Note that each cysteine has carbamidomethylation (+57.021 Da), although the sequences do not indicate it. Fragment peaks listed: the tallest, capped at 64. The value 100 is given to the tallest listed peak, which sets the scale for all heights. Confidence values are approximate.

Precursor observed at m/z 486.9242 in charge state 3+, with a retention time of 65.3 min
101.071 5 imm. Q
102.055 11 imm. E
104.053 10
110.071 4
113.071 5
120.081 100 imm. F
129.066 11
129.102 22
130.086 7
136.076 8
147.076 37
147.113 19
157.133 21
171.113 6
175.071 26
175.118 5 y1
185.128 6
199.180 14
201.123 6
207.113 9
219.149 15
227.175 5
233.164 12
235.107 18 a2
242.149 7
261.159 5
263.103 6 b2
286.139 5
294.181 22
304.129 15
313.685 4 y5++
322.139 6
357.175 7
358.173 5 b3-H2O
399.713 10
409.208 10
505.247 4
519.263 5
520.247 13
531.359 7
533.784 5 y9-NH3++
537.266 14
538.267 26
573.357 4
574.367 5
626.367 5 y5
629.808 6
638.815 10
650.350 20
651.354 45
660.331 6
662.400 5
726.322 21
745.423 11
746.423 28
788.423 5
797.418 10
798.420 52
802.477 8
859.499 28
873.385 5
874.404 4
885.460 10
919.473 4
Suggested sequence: DFLQLDTPPEKR
Reliability: 90%
Other contenders: none
Modified residues: none | Theoretical neutral mass: 1457.7514 Da | Precursor error: -0.5 ppm | Explained intensity: 19% | Backbone bonds with an ion: 3 of 11 | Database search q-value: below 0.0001
Likely co-fragmented peptide: SSFLQDFK (2+), giving 147.113 -> y1, 175.071 -> b2, 294.181 -> y2, 322.139 -> b3, 409.208 -> y3, 537.266 -> y4, 650.350 -> y5, 797.418 -> y6

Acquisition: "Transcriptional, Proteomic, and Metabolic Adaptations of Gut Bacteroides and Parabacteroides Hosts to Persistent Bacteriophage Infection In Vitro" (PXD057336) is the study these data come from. Protease used: trypsin. The instrument in this experiment was Orbitrap Exploris 480; ions were fragmented by HCD.